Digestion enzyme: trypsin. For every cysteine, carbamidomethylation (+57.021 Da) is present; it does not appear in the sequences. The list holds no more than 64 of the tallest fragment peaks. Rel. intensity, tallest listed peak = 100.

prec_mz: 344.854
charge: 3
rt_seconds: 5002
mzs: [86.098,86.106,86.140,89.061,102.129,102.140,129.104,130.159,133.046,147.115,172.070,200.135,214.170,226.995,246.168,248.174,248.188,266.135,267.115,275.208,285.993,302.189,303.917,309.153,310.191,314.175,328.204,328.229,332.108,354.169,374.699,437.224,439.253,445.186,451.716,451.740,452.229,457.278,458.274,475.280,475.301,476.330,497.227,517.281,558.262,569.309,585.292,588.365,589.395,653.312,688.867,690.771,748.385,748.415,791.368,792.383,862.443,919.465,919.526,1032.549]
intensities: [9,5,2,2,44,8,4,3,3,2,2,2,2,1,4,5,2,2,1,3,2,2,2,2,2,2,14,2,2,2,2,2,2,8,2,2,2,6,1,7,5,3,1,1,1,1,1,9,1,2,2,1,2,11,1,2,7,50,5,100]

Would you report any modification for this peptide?
No, nothing to report.

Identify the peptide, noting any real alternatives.
1) LGNCLEAKK | very high

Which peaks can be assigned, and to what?
y1 = 147.115, y2 = 275.208, y4 = 475.280, y5 = 588.365, y6 = 748.415, y6(2+) = 374.699, y7 = 862.443, y8 = 919.465, b4 = 445.186, b5 = 558.262, y1-H2O = 129.104, y4-H2O = 457.278, y8-NH3(2+) = 451.716, precursor = 1032.549, imm. L/I = 86.098

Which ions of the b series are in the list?
b4 and b5.

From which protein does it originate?
ATP-dependent nuclease subunit B (B0X56_02590, A0ABD6QY59, Helicobacter pylori), residues 398 to 406 (other genes whose proteins hold it: 36).

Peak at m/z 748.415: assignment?
For m/z 748.415, the assignment is y6: the last 6 residues (CLEAKK), charge 1+.